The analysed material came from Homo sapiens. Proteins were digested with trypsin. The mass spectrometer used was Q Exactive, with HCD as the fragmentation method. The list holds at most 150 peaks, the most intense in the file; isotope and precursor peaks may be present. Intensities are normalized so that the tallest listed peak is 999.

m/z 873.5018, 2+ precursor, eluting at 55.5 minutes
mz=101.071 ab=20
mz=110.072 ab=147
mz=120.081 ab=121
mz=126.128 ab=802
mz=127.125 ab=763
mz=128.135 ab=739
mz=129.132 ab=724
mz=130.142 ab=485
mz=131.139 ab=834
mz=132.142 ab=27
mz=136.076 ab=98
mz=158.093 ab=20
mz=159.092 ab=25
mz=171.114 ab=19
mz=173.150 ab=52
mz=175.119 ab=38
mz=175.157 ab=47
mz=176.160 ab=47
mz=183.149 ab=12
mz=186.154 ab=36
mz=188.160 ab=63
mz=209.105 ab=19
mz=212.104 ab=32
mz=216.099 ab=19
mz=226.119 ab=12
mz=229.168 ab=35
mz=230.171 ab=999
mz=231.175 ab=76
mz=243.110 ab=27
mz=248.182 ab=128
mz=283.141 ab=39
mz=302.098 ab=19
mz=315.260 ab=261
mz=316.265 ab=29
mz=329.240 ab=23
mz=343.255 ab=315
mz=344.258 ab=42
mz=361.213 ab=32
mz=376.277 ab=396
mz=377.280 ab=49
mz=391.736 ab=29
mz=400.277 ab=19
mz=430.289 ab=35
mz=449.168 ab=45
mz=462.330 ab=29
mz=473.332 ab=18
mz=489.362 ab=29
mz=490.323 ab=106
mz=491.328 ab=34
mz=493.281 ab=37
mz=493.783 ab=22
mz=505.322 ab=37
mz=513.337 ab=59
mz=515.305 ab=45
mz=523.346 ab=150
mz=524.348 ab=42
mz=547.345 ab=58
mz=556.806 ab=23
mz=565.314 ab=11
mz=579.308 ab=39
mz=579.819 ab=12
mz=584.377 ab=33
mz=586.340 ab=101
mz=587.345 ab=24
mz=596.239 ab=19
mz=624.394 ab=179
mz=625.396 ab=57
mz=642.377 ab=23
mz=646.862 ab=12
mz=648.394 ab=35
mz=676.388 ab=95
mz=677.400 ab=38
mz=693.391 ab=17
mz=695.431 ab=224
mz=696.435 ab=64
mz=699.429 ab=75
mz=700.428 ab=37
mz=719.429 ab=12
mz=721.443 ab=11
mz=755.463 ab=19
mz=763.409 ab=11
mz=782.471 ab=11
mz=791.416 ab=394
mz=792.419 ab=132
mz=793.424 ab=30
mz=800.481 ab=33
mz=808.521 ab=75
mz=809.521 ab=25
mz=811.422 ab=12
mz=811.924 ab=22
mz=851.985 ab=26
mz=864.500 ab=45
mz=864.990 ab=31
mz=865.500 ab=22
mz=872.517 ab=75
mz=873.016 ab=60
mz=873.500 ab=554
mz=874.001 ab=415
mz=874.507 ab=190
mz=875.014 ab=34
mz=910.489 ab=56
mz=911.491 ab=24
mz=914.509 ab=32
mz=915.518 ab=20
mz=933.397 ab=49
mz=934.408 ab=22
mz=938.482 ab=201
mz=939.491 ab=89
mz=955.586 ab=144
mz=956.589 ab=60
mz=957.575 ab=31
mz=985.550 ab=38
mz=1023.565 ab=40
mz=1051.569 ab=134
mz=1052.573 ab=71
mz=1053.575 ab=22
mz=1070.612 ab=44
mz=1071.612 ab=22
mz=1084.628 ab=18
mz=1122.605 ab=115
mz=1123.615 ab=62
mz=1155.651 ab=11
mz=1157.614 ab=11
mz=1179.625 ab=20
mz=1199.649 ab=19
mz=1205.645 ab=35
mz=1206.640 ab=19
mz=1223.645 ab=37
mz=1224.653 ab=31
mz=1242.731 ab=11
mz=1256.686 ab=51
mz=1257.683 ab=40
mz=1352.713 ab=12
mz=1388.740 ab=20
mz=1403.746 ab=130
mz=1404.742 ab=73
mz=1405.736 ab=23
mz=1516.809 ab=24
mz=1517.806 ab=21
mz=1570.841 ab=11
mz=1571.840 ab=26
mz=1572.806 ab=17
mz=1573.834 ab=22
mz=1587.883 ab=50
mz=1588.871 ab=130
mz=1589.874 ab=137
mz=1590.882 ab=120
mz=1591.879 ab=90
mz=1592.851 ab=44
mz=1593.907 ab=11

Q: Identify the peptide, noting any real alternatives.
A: [+229.1629]-IFGEDFIATFK[+229.1629]
Confidence: 99%

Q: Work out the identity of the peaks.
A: {"120.081": "immonium F", "126.128": "reporter ion", "127.125": "reporter ion", "128.135": "reporter ion", "129.132": "reporter ion", "130.142": "reporter ion", "131.139": "reporter ion", "132.142": "reporter ion iso1", "230.171": "whole tag", "231.175": "whole tag iso1", "302.098": "int. GED", "315.260": "a1", "316.265": "a1 iso1", "343.255": "b1", "344.258": "b1 iso1", "376.277": "y1", "377.280": "y1 iso1", "449.168": "int. FGED", "462.330": "a2", "490.323": "b2", "491.328": "b2 iso1", "523.346": "y2", "524.348": "y2 iso1", "547.345": "b3", "624.394": "y3", "625.396": "y3 iso1", "648.394": "a4", "676.388": "b4", "695.431": "y4", "696.435": "y4 iso1", "791.416": "b5", "792.419": "b5 iso1", "793.424": "b5 iso2", "808.521": "y5", "809.521": "y5 iso1", "864.500": "precursor-H2O 2+", "864.990": "precursor-NH3 2+", "865.500": "precursor-NH3 2+ iso1", "873.500": "precursor 2+", "874.001": "precursor 2+ iso1", "874.507": "precursor 2+ iso2", "875.014": "precursor 2+ iso3", "910.489": "a6", "911.491": "a6 iso1", "938.482": "b6", "939.491": "b6 iso1", "955.586": "y6", "956.589": "y6 iso1", "1051.569": "b7", "1052.573": "b7 iso1", "1053.575": "b7 iso2", "1070.612": "y7", "1071.612": "y7 iso1", "1122.605": "b8", "1123.615": "b8 iso1", "1199.649": "y8", "1205.645": "b9-H2O", "1206.640": "b9-H2O iso1", "1223.645": "b9", "1224.653": "b9 iso1", "1256.686": "y9", "1257.683": "y9 iso1", "1352.713": "b10-H2O", "1403.746": "y10", "1404.742": "y10 iso1", "1405.736": "y10 iso2"}